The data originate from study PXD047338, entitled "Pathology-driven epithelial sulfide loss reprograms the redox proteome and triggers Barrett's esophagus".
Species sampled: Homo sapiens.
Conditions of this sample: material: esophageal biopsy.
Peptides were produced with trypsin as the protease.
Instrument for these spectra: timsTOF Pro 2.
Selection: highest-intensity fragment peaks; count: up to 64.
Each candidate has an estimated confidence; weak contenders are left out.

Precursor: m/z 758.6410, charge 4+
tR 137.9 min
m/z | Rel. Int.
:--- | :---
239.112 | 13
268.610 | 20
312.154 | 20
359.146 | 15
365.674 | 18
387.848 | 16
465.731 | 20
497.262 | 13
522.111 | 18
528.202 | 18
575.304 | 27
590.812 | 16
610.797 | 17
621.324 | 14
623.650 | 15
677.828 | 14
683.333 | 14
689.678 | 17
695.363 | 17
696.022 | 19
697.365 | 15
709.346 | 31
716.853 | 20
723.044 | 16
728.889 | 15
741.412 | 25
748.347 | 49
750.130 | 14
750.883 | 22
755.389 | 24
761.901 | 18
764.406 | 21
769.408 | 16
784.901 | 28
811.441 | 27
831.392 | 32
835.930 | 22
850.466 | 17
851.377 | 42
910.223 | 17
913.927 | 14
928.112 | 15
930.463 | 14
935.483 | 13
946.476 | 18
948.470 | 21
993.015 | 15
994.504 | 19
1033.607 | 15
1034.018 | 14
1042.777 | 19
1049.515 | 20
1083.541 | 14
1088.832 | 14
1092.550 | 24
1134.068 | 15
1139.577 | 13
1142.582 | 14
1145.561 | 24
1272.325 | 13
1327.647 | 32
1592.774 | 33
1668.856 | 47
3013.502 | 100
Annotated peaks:
1668.856: y16
623.650: y18 3+ +TV
695.363: y20 3+ +TN
1142.582: y22 2+ +TV
748.347: b6
948.470: b8 +TV
1049.515: b9 +T
1034.018: y20-NH3 2+
1083.541: y21-NH3 2+
1134.068: y22-NH3 2+
365.674: b6-H2O 2+
831.392: b7-H2O
930.463: b8-H2O
465.731: b8-H2O 2+
1145.561: b10-H2O
Best match: M[Oxidation]KEITETVTNTVTNAITHAAESLDKLGQ, 0.60 / other, 0.40
Neutral mass: 3030.535 Da